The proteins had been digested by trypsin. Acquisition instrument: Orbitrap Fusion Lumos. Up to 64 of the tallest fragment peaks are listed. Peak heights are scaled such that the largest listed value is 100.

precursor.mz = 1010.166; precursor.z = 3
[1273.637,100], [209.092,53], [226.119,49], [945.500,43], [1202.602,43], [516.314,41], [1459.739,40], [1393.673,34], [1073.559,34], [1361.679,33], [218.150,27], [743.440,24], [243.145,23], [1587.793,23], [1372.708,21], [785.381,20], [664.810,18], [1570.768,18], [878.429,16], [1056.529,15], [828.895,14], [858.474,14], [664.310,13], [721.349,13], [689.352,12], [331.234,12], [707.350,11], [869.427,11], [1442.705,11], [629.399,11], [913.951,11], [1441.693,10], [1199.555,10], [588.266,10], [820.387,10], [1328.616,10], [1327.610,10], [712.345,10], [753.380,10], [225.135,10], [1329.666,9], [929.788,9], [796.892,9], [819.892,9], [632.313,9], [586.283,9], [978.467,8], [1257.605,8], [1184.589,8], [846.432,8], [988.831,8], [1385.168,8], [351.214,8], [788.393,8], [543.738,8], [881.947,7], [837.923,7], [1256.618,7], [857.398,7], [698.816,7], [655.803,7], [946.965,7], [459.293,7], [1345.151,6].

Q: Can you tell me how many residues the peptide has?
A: 27 residues.

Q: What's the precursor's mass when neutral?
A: With 1.00728 as the proton mass, (m/z − 1.00728) × 3 = 3027.476 Da.

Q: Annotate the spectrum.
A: 218.15 -> y2 | 331.23 -> y3 | 459.29 -> y4 | 516.31 -> y5 | 629.40 -> y6 | 743.44 -> y7 | 858.47 -> y8 | 945.50 -> y9 | 1073.56 -> y10 | 1202.60 -> y11 | 1273.64 -> y12 | 1372.71 -> y13 | 1459.74 -> y14 | 1587.79 -> y15 | 1345.15 -> y24^2 | 1393.67 -> y25^2 | 243.15 -> b2 | 1328.62 -> b11 | 664.81 -> b11^2 | 1441.69 -> b12 | 721.35 -> b12^2 | 785.38 -> b13^2 | 828.90 -> b14^2 | 878.43 -> b15^2 | 913.95 -> b16^2 | 978.47 -> b17^2 | 1056.53 -> y10-NH3 | 1184.59 -> y11-H2O | 1256.62 -> y12-NH3 | 1442.71 -> y14-NH3 | 1570.77 -> y15-NH3 | 1361.68 -> y25-CH4SO^2 | 1385.17 -> y25-NH3^2 | 225.14 -> b2-H2O | 226.12 -> b2-NH3 | 655.80 -> b11-H2O^2 | 712.35 -> b12-H2O^2 | 819.89 -> b14-H2O^2 | 820.39 -> b14-NH3^2 | 869.43 -> b15-H2O^2 | 988.83 -> p-CH4SO^3 | 351.21 -> int. PPR

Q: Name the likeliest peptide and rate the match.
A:
  NKPPRPEM[Oxidation]QM[Oxidation]SIQSVAEQSDNIGQIAK, probability 99%

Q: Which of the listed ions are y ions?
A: y2, y3, y4, y5, y6, y7, y8, y9, y10, y11, y12, y13, y14, y15, y24 and y25.

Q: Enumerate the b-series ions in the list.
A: b2, b11, b12, b13, b14, b15, b16 and b17.

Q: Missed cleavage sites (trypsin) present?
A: The peptide contains none.